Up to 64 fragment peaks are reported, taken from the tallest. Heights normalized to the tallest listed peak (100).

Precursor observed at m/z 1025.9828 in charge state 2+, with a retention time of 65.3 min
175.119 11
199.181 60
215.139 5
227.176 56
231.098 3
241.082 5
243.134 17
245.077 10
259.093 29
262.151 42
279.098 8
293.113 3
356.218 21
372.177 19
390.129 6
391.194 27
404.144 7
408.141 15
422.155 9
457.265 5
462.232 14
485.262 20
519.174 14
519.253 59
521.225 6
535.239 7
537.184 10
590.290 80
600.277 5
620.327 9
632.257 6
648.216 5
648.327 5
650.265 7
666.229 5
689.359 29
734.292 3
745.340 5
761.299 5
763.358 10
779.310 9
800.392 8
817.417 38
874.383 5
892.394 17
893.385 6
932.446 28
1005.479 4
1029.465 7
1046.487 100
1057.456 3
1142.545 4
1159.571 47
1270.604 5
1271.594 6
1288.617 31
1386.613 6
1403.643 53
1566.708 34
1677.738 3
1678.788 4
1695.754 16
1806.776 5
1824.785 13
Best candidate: LLEEYDEINDQVAGAESR - confident, 99%
Calculated monoisotopic mass: 2049.9491 Da
Precursor mass error: +1.0 ppm
Bond coverage: 16 of 17
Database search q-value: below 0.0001
Organism: Paracoccus denitrificans
Neutral mass: 2049.951 Da
Residues the ladder does not order: none
Fragment annotation: y1+ at 175.119, y2+ at 262.151, y3+ at 391.194, y4+ at 462.232, y5+ at 519.253, y6+ at 590.290, y7+ at 689.359, y8+ at 817.417, y9+ at 932.446, y10+ at 1046.487, y11+ at 1159.571, y12+ at 1288.617, y13+ at 1403.643, y14+ at 1566.708, y15+ at 1695.754, y16+ at 1824.785, b2+ at 227.176, b3+ at 356.218, b4+ at 485.262, b5+ at 648.327, b6+ at 763.358, b7+ at 892.394, b8+ at 1005.479, y8-NH3+ at 800.392, y10-NH3+ at 1029.465, y11-NH3+ at 1142.545, y12-H2O+ at 1270.604, y12-NH3+ at 1271.594, y13-NH3+ at 1386.613, y15-H2O+ at 1677.738, y16-H2O+ at 1806.776, b6-H2O+ at 745.340, b7-H2O+ at 874.383, a2+ at 199.181, a4+ at 457.265, a5+ at 620.327, internal LE-CO at 215.139, internal EE-CO at 231.098, internal EE-H2O at 241.082, internal LE at 243.134, internal DE at 245.077, internal EE at 259.093, internal YD at 279.098, internal EY at 293.113, internal LEE at 372.177, internal EYD-H2O at 390.129, internal EEY-H2O at 404.144, internal EYD at 408.141, internal EEY at 422.155, internal YDEI at 521.225, internal LEEY at 535.239, internal EEYD at 537.184

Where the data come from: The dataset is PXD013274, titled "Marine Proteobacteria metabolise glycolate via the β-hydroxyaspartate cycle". This one is from Paracoccus denitrificans PD1222. Conditions of this sample: strain: PD1222; material: cells; time: mid-exponential phase; extract: SDS lysate, tryptic peptides (SP3). For digestion, trypsin was used. Spectra were acquired on Q Exactive.